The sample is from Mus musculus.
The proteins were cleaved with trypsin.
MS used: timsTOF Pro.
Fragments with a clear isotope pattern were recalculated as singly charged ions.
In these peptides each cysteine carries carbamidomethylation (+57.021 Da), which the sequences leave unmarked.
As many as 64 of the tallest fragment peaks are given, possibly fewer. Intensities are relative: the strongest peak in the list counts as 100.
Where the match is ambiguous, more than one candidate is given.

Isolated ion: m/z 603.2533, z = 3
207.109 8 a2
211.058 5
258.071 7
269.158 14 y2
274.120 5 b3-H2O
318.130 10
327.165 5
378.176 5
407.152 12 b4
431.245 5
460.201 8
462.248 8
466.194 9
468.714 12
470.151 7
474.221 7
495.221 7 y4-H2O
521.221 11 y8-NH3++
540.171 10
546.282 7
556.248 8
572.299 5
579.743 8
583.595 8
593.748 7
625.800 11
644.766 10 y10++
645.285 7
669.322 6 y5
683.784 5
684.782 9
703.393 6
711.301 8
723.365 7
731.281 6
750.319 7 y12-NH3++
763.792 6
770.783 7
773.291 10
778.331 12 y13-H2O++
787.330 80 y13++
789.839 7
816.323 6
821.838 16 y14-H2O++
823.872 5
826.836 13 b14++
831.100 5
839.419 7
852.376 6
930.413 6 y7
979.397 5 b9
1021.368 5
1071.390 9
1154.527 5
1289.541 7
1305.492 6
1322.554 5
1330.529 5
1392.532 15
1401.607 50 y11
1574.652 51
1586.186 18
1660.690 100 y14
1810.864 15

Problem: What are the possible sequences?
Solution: FSGDLDDQTCREDLH, 0.99

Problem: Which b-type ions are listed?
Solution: b4, b9 and b14.